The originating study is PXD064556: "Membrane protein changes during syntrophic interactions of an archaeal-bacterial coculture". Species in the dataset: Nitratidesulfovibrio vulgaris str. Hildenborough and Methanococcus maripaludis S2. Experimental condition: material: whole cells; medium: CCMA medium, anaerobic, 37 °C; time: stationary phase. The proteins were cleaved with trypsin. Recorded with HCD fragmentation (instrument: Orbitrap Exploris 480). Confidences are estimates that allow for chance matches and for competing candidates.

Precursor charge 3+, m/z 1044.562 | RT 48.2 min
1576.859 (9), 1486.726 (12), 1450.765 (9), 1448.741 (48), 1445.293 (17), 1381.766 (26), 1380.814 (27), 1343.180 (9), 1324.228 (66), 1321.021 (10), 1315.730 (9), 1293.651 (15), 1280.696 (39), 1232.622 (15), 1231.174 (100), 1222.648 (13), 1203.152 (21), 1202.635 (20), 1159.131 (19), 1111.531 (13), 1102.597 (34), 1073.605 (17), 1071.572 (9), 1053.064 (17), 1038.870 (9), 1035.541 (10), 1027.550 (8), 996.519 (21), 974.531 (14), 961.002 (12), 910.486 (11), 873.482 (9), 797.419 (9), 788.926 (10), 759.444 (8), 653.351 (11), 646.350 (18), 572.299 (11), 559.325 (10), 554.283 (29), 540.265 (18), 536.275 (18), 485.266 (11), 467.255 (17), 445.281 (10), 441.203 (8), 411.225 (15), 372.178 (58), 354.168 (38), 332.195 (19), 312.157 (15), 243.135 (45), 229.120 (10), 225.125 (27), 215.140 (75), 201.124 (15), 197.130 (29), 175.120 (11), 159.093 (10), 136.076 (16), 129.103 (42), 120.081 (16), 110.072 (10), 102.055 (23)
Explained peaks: y4 332.195, y5 +L 445.281, y6 +N 559.325, y7 +S 646.350, y8 +L 759.444, y9 +N 873.482, y10 +T 974.531, y11 +V 1073.605, y14 +PYD 1448.741, y15 +K 1576.859, y15^2+ 788.926, y17^2+ +GW 910.486, y18^2+ +T 961.002, y19^2+ +A 996.519, y20^2+ +L 1053.064, y21^2+ +V 1102.597, y22^2+ +I 1159.131, y23^2+ +S 1202.635, y24^2+ +G 1231.174, y25^2+ +V 1280.696, y26^2+ +S 1324.228, y28^2+ +EL 1445.293, b2 +EI 243.135, b3 +E 372.178, b4 +L 485.266, b5 +S 572.299, b10 1027.550, y1-18 129.103, y24-17^2+ 1222.648, y26-17^2+ 1315.730, b2-18 225.125, b3-18 354.168, b4-18 467.255, b5-18 554.283, b6-18 653.351, b8-18 797.419, a1 102.055, a2 215.140, parent-17^3+ 1038.870, int(LS) 201.124, Y immonium 136.076, W immonium 159.093
Plausible peptides:
#1 EIELSVGSIVLATGWKPYDVTNLSNLGAGK | 99%
Theoretical neutral mass: 3130.6550 Da | Source protein: Heterodisulfide reductase, putative (DVU_0848, Q72DT1) | Protein's organism: Nitratidesulfovibrio vulgaris | Neutral mass: 3130.664 Da | Residues the ladder does not order: E1-I2, G14-W15, P17-D19, G27-K30